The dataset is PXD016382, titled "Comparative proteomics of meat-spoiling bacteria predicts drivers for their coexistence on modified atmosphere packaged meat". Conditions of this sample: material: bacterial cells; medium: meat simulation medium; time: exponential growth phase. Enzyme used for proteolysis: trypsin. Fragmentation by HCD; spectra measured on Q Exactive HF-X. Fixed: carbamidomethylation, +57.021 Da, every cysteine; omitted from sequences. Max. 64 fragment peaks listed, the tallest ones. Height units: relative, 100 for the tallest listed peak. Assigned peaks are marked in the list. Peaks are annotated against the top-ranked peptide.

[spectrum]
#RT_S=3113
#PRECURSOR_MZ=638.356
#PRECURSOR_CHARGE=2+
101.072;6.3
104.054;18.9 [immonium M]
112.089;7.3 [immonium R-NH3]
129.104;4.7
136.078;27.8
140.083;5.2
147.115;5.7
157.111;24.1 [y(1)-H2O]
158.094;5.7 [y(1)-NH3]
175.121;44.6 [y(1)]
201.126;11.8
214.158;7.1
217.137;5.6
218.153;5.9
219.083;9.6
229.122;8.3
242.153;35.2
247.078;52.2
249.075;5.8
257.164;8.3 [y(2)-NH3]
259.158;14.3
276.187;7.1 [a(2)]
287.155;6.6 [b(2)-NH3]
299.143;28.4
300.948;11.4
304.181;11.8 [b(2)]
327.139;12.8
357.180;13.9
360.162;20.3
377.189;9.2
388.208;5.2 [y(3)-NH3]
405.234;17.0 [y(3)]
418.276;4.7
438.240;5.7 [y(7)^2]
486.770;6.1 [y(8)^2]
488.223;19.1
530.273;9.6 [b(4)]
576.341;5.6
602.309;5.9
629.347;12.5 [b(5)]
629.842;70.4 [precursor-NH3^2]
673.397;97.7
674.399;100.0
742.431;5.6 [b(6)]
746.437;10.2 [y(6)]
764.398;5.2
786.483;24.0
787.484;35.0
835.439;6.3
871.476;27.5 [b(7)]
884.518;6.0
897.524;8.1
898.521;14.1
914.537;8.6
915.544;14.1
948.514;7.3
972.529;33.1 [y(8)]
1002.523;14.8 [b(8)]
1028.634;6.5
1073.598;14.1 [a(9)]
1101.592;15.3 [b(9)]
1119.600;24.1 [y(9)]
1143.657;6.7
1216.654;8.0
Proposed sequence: RFPEVLEMVR
Certainty: 99%
Other contenders: none in contention
Formula: C57H94N16O15S
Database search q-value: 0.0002
Protein: Type 1 glutamine amidotransferase domain-containing protein (RAK27_04415, A0AAW9JMS3)
Residues whose order the peaks leave open: none
Probable co-eluting peptide: MDIQLPGTSLAK (2+), giving y(1) 147.115, y(2) 218.153, b(2) 247.078, b(3) 360.162, b(4) 488.223, y(6) 576.341, y(7) 673.397, y(8) 786.483, y(9) 914.537